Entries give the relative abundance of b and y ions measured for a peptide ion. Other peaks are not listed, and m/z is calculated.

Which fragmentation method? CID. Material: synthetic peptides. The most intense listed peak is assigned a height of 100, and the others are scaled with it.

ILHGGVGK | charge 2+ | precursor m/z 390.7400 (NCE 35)
147.113 4 y1
204.134 2 y2
227.175 14 b2
277.656 100 y6 2+
334.198 22 y7 2+
360.224 3 y4
364.234 16 b3
417.246 22 y5
421.256 1 b4
478.277 1 b5
554.305 68 y6
577.346 4 b6
634.367 3 b7
667.389 6 y7

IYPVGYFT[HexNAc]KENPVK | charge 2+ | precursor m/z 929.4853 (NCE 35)
343.234 4 y3
374.207 1 b3
457.277 6 y4
473.276 3 b4
530.297 4 b5
586.320 4 y5
693.361 9 b6
714.414 6 y6
791.412 100 y12 2+
840.429 3 b7
856.432 1 b13 2+
872.943 6 y13 2+
1018.542 4 y7
1165.610 7 y8
1328.673 6 y9
1385.695 9 y10
1401.694 4 b10
1484.763 2 y11
1515.737 4 b11
1581.816 7 y12

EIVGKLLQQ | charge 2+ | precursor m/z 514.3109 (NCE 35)
147.076 4 y1
243.134 34 b2
264.163 7 b5 2+
275.135 34 y2
342.202 23 b3
343.713 9 y6 2+
377.247 6 b7 2+
393.248 100 y7 2+
399.224 24 b4
449.790 10 y8 2+
501.303 31 y4
527.319 17 b5
629.398 13 y5
640.403 11 b6
686.420 44 y6
753.487 26 b7
785.488 23 y7
881.545 16 b8
898.572 11 y8

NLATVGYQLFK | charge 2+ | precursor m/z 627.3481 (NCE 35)
228.134 29 b2
294.181 16 y2
299.171 29 b3
349.697 5 y5 2+
400.219 26 b4
407.265 13 y3
427.742 5 y7 2+
478.266 21 y8 2+
499.287 16 b5
513.785 42 y9 2+
535.324 26 y4
556.309 26 b6
570.327 29 y10 2+
698.387 29 y5
719.372 16 b7
755.409 97 y6
847.431 21 b8
854.477 53 y7
955.525 92 y8
960.515 16 b9
1026.562 100 y9
1107.583 29 b10

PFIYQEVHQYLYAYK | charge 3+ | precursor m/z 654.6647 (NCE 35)
245.128 13 b2
310.176 1 y2
358.213 6 b3
381.213 1 y3
507.756 4 b8 2+
521.276 2 b4
543.274 9 y8 2+
544.277 3 y4
571.785 6 b9 2+
592.809 17 y9 2+
709.859 2 b11 2+
721.359 5 y11 2+
778.377 7 b6
791.390 3 b12 2+
802.891 54 y12 2+
820.424 5 y6
826.909 3 b13 2+
859.433 100 y13 2+
877.445 2 b7
932.967 36 y14 2+
948.483 6 y7
1014.504 1 b8
1085.542 3 y8

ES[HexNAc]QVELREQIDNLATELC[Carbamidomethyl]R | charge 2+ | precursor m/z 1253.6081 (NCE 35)
448.234 4 y3
577.276 2 y4
678.324 2 y5
749.361 4 y6
809.404 1 y13 2+
862.445 2 y7
865.946 31 y14 2+
914.950 5 b14 2+
930.468 3 y15 2+
976.488 100 y8
980.002 1 y16 2+
1044.031 3 y17 2+
1045.516 2 b7
1091.515 7 y9
1174.559 4 b8
1189.087 32 y18 2+
1204.599 4 y10
1332.658 5 y11
1415.701 2 b10
1461.700 4 y12
1530.728 57 b11
1644.771 1 b12
1730.885 1 y14
1828.892 1 b14

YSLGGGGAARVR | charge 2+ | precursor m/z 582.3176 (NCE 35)
175.119 22 y1
251.103 21 b2
274.187 17 y2
315.196 7 y6 2+
343.706 10 y7 2+
364.187 3 b3
372.217 21 y8 2+
400.728 43 y9 2+
421.208 3 b4
430.288 5 y3
445.728 2 b10 2+
457.270 100 y10 2+
478.230 2 b5
501.326 91 y4
535.251 3 b6
572.363 10 y5
592.273 7 b7
629.384 10 y6
663.310 2 b8
686.406 14 y7
743.427 26 y8
800.449 48 y9
890.448 40 b10
913.533 10 y10
989.516 57 b11
1000.565 5 y11

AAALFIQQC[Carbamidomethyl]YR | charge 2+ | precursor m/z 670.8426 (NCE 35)
214.119 9 b3
327.203 18 b4
338.182 15 y2
474.271 44 b5
498.213 45 y3
507.745 8 y7 2+
564.287 33 y8 2+
587.355 53 b6
599.805 27 y9 2+
626.271 60 y4
635.324 2 y10 2+
715.414 28 b7
754.330 100 y5
843.472 25 b8
867.414 96 y6
1003.503 15 b9
1014.483 92 y7
1127.567 7 y8
1166.566 21 b10
1198.604 2 y9